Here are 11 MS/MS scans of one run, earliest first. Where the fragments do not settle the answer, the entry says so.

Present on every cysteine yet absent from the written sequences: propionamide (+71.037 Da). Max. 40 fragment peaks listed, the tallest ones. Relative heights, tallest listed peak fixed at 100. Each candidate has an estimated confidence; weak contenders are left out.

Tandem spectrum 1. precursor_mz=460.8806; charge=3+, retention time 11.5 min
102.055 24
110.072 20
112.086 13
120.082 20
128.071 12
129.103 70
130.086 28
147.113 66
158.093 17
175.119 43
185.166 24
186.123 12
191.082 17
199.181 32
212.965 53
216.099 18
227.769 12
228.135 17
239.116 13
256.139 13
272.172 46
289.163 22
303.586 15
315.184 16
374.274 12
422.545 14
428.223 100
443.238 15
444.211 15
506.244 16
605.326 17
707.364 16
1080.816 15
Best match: unidentified

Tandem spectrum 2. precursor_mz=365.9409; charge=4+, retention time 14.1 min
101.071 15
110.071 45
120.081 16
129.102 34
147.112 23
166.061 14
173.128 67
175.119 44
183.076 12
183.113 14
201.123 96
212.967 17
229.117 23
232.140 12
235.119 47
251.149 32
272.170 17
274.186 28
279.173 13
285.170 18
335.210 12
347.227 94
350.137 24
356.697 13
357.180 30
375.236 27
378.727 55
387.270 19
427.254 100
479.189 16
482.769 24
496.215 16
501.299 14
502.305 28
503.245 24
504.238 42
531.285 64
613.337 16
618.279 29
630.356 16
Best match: unidentified

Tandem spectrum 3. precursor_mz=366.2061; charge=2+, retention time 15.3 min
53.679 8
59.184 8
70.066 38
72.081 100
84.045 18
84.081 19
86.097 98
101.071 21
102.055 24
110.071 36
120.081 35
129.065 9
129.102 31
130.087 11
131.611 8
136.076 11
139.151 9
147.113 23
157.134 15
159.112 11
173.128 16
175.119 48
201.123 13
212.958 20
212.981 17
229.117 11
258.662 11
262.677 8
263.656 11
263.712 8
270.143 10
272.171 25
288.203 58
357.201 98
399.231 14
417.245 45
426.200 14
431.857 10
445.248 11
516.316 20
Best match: no confident match

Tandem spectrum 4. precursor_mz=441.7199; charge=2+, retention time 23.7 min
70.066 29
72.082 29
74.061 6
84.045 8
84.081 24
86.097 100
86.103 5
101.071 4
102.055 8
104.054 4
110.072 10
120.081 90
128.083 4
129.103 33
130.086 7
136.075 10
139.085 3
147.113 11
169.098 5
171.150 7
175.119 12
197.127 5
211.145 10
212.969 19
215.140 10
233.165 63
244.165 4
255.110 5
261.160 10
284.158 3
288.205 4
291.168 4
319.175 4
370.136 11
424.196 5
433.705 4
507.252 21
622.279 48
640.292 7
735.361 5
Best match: FLDSTGSR (prob. 80%)
Marked peaks: 74.061: immonium T | 86.097: immonium L/I | 120.081: immonium F | 175.119: y1 | 233.165: a2 | 261.160: b2 | 319.175: y3 | 507.252: y5 | 622.279: y6 | 735.361: y7

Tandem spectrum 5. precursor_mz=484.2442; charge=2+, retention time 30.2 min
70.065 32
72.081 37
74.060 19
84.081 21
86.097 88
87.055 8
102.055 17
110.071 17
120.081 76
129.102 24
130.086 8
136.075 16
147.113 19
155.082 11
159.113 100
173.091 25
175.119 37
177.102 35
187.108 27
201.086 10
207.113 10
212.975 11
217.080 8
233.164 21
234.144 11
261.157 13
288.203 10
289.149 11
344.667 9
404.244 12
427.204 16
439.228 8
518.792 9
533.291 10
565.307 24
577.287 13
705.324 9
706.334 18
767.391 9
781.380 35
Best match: SVTDYVQR (prob. 35%); else EASFEGISK (prob. 25%)
Marked peaks, taking the likeliest candidate: 72.081: immonium V | 74.060: immonium T | 136.075: immonium Y | 159.113: a2 | 175.119: y1 | 187.108: b2 | 565.307: y4 | 781.380: y6

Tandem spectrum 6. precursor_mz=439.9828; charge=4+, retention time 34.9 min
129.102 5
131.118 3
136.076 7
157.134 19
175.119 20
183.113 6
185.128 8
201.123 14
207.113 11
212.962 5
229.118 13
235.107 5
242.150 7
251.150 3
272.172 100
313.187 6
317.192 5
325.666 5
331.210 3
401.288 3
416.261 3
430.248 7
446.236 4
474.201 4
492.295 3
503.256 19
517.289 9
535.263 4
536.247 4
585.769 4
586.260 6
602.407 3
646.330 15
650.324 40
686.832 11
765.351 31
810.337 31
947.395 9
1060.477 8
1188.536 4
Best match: LALQLHPDRNPDDPR (prob. 15%); else DILSMKEKHQMVAAR (prob. 10%)
Marked peaks, taking the likeliest candidate: 157.134: a2 | 175.119: y1 | 185.128: b2 | 272.172: y2 | 313.187: int ALQ | 492.295: int LQLH
Probable second peptide in the scan: IDFGEAAR (2+), giving 229.118: b2 | 317.192: y3 | 446.236: y4 | 503.256: y5 | 650.324: y6 | 765.351: y7

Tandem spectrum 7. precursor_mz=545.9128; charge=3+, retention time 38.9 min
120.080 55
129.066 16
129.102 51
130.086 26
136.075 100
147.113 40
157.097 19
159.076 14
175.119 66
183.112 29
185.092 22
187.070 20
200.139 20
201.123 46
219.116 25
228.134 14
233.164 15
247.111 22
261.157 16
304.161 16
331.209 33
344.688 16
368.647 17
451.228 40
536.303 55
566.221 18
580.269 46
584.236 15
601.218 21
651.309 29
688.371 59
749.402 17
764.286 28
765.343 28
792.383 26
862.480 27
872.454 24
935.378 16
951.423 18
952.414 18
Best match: unassigned

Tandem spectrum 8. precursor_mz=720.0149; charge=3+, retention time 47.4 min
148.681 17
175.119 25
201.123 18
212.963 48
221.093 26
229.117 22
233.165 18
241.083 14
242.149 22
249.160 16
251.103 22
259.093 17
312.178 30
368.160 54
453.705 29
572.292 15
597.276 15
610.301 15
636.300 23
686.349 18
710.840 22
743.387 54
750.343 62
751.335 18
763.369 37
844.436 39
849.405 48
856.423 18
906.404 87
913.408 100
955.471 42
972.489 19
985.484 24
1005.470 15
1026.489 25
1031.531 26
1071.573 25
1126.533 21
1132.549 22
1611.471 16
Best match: LQKEEEVEFLYNENM[+15.9949]VK (prob. 90%)
Formula: C95H148N22O33S; Explained intensity: 29%; Cleavages seen: 6 of 16
Marked peaks: 242.149: b2 | 636.300: y5 | 686.349: y6-CH4SO | 750.343: y6 | 849.405: y7-CH4SO | 913.408: y7 | 985.484: b8 | 1026.489: y8 | 1132.549: b9

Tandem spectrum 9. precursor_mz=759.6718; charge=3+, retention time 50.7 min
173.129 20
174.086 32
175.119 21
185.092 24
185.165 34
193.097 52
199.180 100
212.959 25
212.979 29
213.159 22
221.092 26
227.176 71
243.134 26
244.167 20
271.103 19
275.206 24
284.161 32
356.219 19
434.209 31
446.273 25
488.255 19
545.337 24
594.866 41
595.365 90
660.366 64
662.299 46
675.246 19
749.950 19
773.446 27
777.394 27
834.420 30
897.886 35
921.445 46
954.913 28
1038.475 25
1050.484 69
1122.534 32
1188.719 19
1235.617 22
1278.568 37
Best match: not identified

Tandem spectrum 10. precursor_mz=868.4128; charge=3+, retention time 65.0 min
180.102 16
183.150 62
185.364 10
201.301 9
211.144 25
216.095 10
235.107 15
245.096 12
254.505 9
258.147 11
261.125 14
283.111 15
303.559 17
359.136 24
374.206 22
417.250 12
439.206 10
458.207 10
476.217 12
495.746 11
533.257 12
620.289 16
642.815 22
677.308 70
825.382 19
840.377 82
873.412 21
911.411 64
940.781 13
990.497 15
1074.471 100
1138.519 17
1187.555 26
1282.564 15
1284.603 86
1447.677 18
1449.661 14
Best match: unidentified

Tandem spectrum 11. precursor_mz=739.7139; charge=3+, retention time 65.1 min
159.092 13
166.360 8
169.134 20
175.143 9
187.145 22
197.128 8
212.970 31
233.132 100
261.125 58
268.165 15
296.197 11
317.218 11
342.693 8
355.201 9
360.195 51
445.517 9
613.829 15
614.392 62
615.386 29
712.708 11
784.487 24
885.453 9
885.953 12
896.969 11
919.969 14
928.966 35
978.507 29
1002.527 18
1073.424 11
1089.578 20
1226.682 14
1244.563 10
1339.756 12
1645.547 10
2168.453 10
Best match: no reliable match

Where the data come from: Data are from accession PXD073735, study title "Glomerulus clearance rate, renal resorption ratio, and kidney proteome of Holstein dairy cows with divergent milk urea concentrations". The sample was taken from Bos taurus. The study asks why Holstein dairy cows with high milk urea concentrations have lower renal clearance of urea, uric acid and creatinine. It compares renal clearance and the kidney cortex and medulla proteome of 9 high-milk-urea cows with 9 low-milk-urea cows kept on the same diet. Conditions of this sample: strain: German Holstein; material: kidney cortex and medulla; medium: total mixed ration, 15% crude protein. Digested with trypsin. Mass spectrometer: Q Exactive HF.